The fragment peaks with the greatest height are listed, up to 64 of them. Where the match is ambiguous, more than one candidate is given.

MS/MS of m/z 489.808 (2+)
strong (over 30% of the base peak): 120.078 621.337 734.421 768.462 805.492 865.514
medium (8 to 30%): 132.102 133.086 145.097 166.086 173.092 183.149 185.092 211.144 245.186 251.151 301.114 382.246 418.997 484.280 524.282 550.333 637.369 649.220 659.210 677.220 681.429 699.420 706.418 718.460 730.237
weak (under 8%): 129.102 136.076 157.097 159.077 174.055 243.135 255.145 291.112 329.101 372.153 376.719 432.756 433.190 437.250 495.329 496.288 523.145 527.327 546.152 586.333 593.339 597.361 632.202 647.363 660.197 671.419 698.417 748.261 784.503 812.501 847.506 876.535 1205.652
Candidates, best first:
1. LPSSVLHII	confident
PTMs: none
Elemental formula: C46H79N11O12
Cleavages seen: 7 of 8
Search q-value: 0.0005
From protein: FIGNL1-interacting regulator of recombination and mitosis (FIRRM, Q9NSG2)
Interpreted peaks: 132.10 (y1 +I), 245.19 (y2 +I), 382.25 (y3 +H), 495.33 (y4 +L), 681.43 (y6 +SV), 768.46 (y7 +S), 865.51 (y8 +P), 211.14 (b2 +LP), 484.28 (b5 +SSV), 597.36 (b6 +L), 734.42 (b7 +H), 847.51 (b8 +I), 183.15 (a2), 437.25 (int. SVLH), 621.34 (int. PSSVLH)

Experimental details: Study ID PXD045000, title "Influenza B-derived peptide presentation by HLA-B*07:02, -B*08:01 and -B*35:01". Source organism: Homo sapiens. Sample conditions: strain: C1R.B*35:01; material: B-lymphoblastoid cells; genotype: transfected with HLA-B*35:01; treatment: uninfected; extract: HLA class I peptides immunopurified with W6/32 antibody; fraction: pool 2. These peptides were analyzed without prior protease digestion. These spectra were measured on Q Exactive.